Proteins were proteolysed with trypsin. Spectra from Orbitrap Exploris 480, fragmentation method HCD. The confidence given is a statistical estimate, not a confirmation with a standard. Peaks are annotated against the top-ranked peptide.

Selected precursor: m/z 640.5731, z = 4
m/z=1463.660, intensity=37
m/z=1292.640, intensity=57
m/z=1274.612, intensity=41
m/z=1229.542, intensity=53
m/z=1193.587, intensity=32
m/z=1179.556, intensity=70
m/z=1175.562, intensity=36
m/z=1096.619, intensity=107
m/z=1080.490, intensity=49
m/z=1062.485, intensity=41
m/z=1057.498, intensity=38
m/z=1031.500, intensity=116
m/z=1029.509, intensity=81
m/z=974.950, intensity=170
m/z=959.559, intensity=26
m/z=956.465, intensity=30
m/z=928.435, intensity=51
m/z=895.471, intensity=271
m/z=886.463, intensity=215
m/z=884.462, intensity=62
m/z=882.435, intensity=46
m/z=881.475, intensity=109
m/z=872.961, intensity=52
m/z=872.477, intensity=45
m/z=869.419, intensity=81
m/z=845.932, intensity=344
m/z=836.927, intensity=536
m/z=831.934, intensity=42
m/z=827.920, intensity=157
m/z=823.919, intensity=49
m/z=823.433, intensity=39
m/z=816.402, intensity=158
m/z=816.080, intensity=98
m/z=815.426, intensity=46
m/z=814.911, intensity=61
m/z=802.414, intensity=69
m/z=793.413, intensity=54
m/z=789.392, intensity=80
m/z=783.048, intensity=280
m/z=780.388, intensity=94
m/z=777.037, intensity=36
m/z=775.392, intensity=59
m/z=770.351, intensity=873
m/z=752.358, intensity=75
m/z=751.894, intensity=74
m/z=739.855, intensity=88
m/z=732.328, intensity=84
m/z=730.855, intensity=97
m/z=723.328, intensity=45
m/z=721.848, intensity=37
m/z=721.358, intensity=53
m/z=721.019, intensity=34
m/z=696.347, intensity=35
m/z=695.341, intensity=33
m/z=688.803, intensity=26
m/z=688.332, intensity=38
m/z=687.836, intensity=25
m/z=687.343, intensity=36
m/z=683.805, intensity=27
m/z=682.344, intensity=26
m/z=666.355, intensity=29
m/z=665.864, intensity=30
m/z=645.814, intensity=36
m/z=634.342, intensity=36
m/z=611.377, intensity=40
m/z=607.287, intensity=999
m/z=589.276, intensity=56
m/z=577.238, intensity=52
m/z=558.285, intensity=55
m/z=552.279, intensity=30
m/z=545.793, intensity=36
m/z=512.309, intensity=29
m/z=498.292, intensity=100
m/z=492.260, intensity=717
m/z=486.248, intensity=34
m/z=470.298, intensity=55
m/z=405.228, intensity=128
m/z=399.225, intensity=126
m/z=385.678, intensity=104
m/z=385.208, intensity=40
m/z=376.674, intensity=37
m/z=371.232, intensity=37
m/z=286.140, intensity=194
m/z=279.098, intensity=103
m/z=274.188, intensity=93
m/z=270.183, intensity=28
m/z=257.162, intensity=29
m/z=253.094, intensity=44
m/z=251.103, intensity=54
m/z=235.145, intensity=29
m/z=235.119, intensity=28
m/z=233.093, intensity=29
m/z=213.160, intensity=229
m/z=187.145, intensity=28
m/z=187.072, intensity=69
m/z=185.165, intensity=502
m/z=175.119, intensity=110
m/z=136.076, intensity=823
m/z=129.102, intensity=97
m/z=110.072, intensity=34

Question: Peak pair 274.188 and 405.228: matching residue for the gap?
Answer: Observed 131.040, residue mass 131.040, matched to methionine (M).

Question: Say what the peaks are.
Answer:
175.119: y1
274.188: y2
405.228: y3
492.260: y4
607.287: y5
770.351: y6
385.678: y6^2
869.419: y7
956.465: y8
1057.498: y9
1229.542: y11
683.805: y12^2
1463.660: y13
732.328: y13^2
974.950: y17^2
1031.500: y18^2
721.019: y19^3
783.048: y21^3
213.160: b2
270.183: b3
399.225: b4
498.292: b5
611.377: b6
959.559: b9
1096.619: b10
665.864: b12^2
751.894: b14^2
802.414: b15^2
845.932: b16^2
895.471: b17^2
257.162: y2-17
589.276: y5-18
376.674: y6-18^2
723.328: y13-18^2
793.413: b15-18^2
836.927: b16-18^2
886.463: b17-18^2
185.165: a2
371.232: a4
470.298: a5
187.072: int GE
235.119: int HP
251.103: int YD-28
279.098: int YD
286.140: int VGE
385.208: int VGEV
486.248: int GKYH
110.072: imm. H
136.076: imm. Y
721.358: y19^3 iso1

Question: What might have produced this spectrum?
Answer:
- IVGEVLGKYHPHGDTSVYDSMVR [high, 99%]